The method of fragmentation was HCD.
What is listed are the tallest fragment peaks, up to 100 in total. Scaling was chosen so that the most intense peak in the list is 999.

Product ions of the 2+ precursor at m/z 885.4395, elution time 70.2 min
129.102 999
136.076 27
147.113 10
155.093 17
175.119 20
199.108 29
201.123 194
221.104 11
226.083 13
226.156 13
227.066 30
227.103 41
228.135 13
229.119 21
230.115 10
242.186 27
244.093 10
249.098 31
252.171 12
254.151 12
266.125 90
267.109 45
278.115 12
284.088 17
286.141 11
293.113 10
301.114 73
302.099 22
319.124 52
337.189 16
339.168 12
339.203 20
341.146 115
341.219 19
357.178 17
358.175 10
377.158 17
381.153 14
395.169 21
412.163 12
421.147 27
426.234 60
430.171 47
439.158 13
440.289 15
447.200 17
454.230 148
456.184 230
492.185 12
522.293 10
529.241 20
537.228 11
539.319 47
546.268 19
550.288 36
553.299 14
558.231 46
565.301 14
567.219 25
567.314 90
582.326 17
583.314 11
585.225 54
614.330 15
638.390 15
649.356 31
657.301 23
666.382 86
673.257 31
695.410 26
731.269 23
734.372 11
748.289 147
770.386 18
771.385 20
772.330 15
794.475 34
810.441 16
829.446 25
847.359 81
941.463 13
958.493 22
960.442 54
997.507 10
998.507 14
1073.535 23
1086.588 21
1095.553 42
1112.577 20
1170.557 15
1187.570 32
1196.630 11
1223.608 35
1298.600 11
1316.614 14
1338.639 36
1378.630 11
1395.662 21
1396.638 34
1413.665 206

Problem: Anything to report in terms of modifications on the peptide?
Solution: No, nothing to report.

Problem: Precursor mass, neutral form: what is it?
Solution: Mass (neutral) 1768.864 Da, computed as (m/z − 1.00728) × 2.

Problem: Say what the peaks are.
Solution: imm(Y) (136.076), a2 (201.123), b2 (229.119), y3-H2O (301.114), y3-NH3 (302.099), y3 (319.124), internal ENL-H2O (339.168), b3-H2O (339.203), internal PEN (341.146), internal NLL (341.219), internal ENL (357.178), internal EHQ-H2O (377.158), internal HQD (381.153), internal EHQ (395.169), internal YEH-H2O (412.163), internal YEH (430.171), y4-NH3 (439.158), internal NLLV (440.289), internal PENL (454.230), y4 (456.184), internal VYEH (529.241), internal YEHQ (558.231), b5-H2O (565.301), y5-H2O (567.219), internal PENLL (567.314), b5 (583.314), y5 (585.225), internal PENLLV (666.382), y6-NH3 (731.269), y6 (748.289), y13 2+ (771.385), b7 (810.441), y7 (847.359), y8 (960.442), y9 (1073.535), y10 (1187.570), y11-H2O (1298.600), y11 (1316.614), y12-H2O (1395.662), y12-NH3 (1396.638), y12 (1413.665)

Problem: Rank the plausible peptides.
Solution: DIKPENLLVYEHQDG
Match probability: 99%